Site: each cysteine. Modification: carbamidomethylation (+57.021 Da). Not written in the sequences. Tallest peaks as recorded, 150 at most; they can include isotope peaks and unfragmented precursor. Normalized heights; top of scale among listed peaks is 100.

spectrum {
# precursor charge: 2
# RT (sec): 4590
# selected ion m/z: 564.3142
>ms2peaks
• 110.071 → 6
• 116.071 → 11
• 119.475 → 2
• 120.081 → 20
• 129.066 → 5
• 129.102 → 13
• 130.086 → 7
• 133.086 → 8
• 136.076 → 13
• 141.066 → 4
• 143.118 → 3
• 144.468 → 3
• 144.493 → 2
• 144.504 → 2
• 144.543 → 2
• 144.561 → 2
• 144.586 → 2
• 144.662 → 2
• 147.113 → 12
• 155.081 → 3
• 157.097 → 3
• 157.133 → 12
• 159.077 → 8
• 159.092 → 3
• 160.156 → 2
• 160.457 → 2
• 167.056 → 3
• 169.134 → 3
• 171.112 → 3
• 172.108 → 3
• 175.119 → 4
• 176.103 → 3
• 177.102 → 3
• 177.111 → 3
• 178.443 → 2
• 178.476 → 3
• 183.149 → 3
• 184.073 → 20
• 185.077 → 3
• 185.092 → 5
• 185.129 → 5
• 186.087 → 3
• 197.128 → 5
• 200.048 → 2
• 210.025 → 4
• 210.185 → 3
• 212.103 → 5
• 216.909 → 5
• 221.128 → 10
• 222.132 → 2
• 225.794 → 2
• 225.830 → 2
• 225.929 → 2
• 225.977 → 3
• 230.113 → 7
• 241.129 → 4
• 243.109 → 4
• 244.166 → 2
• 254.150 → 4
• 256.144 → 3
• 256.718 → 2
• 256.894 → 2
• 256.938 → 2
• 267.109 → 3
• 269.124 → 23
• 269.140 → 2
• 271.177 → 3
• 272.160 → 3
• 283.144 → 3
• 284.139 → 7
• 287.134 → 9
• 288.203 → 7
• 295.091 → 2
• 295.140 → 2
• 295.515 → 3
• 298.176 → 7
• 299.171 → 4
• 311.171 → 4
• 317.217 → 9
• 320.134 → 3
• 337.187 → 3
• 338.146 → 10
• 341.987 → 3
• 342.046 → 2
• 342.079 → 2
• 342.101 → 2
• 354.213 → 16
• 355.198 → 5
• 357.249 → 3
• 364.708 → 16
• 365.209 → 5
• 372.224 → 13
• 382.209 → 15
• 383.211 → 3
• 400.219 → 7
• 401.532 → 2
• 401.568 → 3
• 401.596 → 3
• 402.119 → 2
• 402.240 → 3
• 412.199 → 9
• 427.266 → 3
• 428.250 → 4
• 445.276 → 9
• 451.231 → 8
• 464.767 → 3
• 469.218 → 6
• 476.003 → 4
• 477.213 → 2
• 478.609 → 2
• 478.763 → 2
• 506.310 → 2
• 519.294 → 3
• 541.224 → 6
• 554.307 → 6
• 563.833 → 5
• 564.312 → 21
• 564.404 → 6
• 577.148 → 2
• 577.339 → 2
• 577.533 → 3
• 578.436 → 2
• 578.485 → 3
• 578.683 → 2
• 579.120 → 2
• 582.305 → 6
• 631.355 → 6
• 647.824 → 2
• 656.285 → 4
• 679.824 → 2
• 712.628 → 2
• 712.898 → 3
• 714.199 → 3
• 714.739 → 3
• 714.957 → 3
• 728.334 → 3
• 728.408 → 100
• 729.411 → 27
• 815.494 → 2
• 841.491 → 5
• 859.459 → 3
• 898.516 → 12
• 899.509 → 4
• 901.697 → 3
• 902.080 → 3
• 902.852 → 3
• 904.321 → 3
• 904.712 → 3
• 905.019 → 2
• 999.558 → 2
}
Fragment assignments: 147.113: y1, 317.217: y3, 445.276: y4, 631.355: y5, 728.408: y6, 364.708: y6^2+, 841.491: y7, 898.516: y8, 999.558: y9, 129.066: b2, 230.113: b3, 287.134: b4, 400.219: b5, 129.102: y1-H2O, 130.086: y1-NH3, 427.266: y4-H2O, 428.250: y4-NH3, 212.103: b3-H2O, 269.124: b4-H2O, 382.209: b5-H2O, 372.224: a5, 564.312: precursor^2+, 254.150: internal TGL-H2O, 272.160: internal TGL, 299.171: internal QGL, 412.199: internal PWQ, 469.218: internal PWQG, 582.305: internal PWQGL, 159.092: Imm-W, 365.209: y6^2+ iso1, 383.211: b5-H2O iso1, 729.411: y6 iso1
First choice: GATGLPWQGLK (prob. 99%)
PTMs: none
Chemical formula: C52H82N14O14
Calculated mass: 1126.6135 Da
Share of listed intensity explained: 44%
Bonds covered: 8 of 10
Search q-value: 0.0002
Protein match: Conserved oligomeric Golgi complex subunit 6 (A0A0F7SJ36)
Position in protein: 1001-1011
Residues whose order the peaks leave open: G1-A2, G9-L10

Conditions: The sample comes from Phaffia rhodozyma. Experimental condition: strain: CBS 6938; material: cells; time: 12 h culture; extract: K-ε-GG ubiquitin remnant peptide enrichment. The protease here was trypsin. Fragmentation: HCD; instrument: Q Exactive HF-X.